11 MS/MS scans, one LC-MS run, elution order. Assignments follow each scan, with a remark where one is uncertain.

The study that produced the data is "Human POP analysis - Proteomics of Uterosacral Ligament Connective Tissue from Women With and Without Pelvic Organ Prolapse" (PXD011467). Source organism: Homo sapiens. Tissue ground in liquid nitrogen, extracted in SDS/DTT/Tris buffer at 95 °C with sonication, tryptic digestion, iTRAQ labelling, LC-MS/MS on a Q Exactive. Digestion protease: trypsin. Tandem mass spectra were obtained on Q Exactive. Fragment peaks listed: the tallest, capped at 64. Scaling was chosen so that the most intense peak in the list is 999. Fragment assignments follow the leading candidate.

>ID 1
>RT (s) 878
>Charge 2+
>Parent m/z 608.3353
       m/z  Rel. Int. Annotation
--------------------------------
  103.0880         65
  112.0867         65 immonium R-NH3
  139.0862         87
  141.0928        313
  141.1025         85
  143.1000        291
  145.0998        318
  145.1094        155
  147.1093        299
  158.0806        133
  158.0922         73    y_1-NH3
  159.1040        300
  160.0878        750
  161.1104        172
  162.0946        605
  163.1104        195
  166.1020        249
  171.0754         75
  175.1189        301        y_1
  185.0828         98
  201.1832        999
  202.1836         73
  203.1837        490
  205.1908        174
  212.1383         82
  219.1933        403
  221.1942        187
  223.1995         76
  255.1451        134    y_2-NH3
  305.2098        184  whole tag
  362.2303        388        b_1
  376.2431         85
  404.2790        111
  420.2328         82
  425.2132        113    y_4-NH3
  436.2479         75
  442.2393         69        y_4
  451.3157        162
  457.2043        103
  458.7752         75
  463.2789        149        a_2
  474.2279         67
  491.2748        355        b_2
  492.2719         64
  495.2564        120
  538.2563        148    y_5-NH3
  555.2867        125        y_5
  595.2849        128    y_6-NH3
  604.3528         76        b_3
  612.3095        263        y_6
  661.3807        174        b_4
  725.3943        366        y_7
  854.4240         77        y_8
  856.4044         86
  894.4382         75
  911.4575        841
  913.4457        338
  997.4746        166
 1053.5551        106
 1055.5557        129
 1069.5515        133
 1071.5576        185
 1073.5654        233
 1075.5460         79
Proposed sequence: [+304.2054]-GEIGP[+15.9949]P[+15.9949]GPR
Chance of being right: 0.75
Precursor neutral mass: 1214.656 Da

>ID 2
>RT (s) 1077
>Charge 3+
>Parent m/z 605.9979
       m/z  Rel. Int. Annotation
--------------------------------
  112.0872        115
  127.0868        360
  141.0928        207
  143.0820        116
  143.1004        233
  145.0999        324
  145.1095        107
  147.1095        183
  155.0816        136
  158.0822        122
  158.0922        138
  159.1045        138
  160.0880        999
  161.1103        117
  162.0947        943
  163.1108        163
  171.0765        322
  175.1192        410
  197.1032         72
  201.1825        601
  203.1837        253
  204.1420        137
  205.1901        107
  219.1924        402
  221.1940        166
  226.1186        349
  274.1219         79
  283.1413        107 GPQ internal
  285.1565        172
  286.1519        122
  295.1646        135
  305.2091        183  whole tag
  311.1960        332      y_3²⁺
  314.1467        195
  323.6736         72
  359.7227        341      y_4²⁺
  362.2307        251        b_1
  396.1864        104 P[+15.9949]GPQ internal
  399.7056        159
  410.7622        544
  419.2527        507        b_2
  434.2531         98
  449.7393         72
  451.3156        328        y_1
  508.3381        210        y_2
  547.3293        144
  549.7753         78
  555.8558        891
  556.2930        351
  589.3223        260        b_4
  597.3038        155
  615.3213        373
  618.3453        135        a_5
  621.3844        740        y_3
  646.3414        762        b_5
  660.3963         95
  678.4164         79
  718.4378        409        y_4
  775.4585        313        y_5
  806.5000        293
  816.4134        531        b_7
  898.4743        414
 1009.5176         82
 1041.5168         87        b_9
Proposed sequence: [+304.2054]-GGP[+15.9949]GGP[+15.9949]GPQGPP[+15.9949]GK[+304.2054]
Chance of being right: 0.75
Precursor neutral mass: 1814.972 Da

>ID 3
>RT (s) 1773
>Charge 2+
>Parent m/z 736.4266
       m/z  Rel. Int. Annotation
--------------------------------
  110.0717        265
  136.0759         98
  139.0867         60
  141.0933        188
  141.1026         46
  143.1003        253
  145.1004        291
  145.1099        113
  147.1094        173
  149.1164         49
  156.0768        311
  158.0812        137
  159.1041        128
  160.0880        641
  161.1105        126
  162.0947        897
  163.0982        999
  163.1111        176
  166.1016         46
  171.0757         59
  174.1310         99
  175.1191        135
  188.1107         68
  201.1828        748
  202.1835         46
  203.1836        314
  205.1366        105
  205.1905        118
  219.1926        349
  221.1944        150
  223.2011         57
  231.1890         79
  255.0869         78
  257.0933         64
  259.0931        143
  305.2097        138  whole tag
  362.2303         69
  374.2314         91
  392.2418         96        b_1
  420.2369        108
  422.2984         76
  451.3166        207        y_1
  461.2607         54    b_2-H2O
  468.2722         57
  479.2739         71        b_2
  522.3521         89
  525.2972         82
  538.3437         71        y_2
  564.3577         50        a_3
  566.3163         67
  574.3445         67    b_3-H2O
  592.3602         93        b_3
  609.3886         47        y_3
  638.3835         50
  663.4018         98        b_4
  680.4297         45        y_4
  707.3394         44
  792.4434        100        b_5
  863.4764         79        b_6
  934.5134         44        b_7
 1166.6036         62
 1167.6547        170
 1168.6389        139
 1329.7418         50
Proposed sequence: [+304.2054]-SSLAEAASK[+304.2054]
Chance of being right: 0.90
Calculated mass: 1470.8503 Da; Error: -7.9 ppm; Precursor neutral mass: 1470.839 Da

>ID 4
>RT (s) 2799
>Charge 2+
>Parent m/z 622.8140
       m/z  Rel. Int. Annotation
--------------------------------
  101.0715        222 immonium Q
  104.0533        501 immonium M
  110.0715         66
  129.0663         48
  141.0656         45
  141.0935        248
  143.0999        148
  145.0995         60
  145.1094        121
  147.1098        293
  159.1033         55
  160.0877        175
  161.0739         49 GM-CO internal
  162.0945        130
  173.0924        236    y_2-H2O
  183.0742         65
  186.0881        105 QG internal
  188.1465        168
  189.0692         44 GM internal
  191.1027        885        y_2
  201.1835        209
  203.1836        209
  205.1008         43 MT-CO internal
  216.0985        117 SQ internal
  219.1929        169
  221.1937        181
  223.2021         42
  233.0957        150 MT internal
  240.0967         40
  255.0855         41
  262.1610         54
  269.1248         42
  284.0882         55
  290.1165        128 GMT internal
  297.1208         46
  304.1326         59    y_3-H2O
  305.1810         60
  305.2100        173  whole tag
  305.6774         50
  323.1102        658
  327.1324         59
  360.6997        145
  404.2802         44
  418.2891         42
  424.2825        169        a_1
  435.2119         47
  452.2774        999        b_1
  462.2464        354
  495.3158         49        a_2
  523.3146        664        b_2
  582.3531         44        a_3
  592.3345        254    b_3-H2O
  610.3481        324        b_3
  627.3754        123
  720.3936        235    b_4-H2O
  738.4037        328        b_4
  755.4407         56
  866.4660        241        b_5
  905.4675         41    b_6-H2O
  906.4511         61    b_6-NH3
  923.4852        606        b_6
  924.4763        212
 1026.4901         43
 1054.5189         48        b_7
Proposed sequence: [+304.2054]-FASQQGMTA
Chance of being right: 0.99
Calculated mass: 1243.6174 Da; Error: -3.2 ppm; Precursor neutral mass: 1243.613 Da

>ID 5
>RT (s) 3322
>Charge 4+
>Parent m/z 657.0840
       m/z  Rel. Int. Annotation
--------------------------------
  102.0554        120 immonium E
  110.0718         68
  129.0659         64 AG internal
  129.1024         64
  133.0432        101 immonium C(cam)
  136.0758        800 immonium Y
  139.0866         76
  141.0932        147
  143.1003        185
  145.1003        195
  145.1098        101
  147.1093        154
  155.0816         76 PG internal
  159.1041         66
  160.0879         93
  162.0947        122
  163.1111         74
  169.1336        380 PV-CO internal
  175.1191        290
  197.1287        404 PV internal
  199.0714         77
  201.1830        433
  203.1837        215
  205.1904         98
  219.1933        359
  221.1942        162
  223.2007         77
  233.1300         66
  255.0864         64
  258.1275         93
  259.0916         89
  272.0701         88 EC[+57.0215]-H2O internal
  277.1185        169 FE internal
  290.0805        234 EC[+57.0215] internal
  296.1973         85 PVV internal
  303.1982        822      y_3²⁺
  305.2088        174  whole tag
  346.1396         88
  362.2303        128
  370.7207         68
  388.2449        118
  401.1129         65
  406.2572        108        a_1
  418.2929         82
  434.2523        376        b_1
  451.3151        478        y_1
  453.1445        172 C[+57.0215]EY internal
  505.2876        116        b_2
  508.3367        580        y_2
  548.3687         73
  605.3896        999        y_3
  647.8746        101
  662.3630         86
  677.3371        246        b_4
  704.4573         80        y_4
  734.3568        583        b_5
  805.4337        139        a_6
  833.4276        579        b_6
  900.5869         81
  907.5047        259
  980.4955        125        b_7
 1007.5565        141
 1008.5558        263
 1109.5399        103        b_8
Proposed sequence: [+304.2054]-EAGDGVFEC[+57.0215]EYYPVVPGK[+304.2054] as its M+1 isotope
Chance of being right: 0.99
Calculated mass: 2623.3090 Da; Precursor neutral mass: 2624.307 Da (M+1 peak)

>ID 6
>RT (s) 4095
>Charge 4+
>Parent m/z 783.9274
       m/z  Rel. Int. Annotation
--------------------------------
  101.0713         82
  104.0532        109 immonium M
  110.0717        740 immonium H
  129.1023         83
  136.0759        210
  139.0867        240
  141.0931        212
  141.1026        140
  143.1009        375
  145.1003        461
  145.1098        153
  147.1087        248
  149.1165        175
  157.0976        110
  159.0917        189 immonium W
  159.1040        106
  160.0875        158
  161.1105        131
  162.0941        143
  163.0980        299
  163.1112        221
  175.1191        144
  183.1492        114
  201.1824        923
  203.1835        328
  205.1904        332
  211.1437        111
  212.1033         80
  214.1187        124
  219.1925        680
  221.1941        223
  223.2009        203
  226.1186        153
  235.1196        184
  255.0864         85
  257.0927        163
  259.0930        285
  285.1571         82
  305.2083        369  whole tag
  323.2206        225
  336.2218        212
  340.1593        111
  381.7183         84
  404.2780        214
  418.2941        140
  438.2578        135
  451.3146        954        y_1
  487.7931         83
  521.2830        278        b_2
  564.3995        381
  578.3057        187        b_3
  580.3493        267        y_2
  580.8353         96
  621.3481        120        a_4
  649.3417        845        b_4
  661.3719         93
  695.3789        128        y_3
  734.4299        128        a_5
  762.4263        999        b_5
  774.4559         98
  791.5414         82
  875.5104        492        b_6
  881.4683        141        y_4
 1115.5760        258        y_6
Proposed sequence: [+304.2054]-TDGALLVN[+0.9840]AMFFK[+304.2054]PHWDEK[+304.2054]
Chance of being right: 0.70
Lower-ranked matches: [+304.2054]-TDGALLVNAMFFK[+304.2054]PHWDEK[+304.2054] as its M+1 isotope, 0.20
A deamidated peptide is hard to tell from a heavier isotope of the unmodified one.
Precursor neutral mass: 3131.680 Da

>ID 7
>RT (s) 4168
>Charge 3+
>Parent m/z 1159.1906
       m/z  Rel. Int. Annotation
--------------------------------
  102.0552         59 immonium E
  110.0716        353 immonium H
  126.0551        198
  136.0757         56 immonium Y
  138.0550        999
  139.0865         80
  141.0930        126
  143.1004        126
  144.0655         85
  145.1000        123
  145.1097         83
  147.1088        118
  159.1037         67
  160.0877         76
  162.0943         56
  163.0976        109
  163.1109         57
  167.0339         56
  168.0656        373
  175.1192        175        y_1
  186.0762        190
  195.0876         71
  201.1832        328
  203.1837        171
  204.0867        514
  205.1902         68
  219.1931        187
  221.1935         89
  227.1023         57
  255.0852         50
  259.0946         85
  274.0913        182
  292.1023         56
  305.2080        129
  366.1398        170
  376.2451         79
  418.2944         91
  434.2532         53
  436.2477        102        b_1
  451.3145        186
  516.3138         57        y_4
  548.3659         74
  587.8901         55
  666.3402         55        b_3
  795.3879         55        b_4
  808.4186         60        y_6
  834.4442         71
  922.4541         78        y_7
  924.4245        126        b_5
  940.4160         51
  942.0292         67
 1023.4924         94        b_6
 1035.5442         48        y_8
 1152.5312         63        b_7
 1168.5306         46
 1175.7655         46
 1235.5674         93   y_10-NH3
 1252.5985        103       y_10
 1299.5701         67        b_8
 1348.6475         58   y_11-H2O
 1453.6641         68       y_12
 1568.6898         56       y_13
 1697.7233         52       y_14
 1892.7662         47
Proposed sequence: [+304.2054]-MTEEEVEM[+15.9949]LVAGHEDSNGC[+57.0215]INYEELVR as its M+2 isotope
Chance of being right: 0.98
Calculated mass: 3472.5739 Da; Precursor neutral mass: 3474.550 Da (M+2 peak)

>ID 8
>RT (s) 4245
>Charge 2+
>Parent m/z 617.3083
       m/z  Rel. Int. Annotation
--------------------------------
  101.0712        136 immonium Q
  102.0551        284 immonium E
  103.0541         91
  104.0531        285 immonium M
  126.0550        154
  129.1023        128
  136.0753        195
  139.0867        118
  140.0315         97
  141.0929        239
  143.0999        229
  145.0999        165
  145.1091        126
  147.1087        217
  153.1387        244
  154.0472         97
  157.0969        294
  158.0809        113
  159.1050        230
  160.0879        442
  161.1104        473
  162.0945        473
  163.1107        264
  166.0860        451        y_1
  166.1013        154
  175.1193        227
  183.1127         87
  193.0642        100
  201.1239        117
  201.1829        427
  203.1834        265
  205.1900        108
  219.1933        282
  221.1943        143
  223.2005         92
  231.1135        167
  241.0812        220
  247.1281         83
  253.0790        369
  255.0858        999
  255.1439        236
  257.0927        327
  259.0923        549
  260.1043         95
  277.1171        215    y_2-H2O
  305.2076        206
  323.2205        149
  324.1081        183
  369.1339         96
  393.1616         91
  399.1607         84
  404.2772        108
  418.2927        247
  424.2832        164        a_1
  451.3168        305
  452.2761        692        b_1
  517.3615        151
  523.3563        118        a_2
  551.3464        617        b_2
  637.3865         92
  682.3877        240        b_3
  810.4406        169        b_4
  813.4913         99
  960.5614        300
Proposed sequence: [+304.2054]-FVMQEEF
Chance of being right: 0.95
Calculated mass: 1232.6054 Da; Error: -2.7 ppm; Precursor neutral mass: 1232.602 Da

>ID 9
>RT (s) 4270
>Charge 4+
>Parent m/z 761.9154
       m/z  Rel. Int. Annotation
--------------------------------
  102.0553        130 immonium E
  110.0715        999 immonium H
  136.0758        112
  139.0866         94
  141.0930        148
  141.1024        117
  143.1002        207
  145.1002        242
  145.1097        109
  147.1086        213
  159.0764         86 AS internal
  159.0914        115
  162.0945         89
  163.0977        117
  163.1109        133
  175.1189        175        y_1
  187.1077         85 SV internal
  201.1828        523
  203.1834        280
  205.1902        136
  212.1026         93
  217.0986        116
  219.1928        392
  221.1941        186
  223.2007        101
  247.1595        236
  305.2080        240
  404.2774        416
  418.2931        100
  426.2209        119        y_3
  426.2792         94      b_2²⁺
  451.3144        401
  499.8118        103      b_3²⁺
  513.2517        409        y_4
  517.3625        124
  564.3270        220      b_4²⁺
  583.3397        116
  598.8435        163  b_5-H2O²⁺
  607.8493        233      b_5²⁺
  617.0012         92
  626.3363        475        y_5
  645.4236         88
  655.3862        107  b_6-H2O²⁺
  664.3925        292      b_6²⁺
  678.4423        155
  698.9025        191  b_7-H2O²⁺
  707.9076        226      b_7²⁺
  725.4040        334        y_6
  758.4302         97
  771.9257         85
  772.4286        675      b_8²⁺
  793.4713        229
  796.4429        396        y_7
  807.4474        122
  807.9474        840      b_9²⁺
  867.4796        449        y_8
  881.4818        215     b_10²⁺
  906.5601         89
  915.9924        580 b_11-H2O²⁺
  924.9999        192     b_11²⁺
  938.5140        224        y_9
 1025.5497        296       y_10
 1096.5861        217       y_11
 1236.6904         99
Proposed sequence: [+304.2054]-K[+304.2054]NFESLSEAFSVASAAAVLSHNR as its M+1 isotope
Chance of being right: 0.99
Calculated mass: 3042.6348 Da; Precursor neutral mass: 3043.632 Da (M+1 peak)

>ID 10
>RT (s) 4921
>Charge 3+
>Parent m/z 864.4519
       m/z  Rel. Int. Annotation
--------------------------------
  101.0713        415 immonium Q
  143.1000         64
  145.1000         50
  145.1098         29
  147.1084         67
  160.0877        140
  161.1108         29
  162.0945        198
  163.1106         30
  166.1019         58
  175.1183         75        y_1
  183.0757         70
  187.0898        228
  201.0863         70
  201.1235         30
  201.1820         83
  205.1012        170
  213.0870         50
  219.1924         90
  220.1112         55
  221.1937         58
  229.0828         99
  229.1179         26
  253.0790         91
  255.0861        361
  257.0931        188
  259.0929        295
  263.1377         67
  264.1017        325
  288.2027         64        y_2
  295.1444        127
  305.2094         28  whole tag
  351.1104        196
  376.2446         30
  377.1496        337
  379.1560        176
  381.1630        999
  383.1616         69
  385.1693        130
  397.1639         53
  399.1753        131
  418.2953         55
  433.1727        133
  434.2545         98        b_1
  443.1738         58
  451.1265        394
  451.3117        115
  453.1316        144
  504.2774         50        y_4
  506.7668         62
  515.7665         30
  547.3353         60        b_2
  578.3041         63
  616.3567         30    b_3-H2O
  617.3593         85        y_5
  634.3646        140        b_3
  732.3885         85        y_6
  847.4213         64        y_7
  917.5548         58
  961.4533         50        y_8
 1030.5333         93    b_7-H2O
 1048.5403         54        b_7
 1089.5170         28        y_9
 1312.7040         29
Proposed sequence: [+304.2054]-EISPDTTLLDLQNN[+0.9840]DISELR
Chance of being right: 0.85
Calculated mass: 2590.3281 Da; Error: +2.2 ppm; Precursor neutral mass: 2590.334 Da

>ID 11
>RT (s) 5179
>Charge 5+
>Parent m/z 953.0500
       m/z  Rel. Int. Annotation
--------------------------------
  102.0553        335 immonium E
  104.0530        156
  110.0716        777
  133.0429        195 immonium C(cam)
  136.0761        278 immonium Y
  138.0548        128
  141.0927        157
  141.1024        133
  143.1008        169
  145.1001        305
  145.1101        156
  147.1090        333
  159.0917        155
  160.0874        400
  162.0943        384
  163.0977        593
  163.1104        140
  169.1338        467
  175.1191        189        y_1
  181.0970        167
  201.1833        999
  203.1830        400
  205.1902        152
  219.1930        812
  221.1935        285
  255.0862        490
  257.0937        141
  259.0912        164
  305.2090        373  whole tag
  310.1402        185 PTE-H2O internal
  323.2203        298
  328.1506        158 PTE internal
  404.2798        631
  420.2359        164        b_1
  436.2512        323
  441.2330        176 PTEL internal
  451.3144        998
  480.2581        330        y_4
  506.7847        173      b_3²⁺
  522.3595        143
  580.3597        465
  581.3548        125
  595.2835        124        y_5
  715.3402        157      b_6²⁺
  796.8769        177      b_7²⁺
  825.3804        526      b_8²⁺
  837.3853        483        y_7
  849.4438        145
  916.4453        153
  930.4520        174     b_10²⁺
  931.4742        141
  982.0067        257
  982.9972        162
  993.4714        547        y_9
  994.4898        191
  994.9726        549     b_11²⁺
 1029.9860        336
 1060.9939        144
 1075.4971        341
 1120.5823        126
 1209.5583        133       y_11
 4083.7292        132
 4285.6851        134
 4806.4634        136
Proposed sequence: [+304.2054]-DK[+304.2054]C[+57.0215]PC[+57.0215]C[+57.0215]YGPLEC[+57.0215]PVFPTELAFALDTSEGVNQDTFGR as its M+2 isotope
Chance of being right: 0.90
Calculated mass: 4758.2324 Da; Precursor neutral mass: 4760.214 Da (M+2 peak)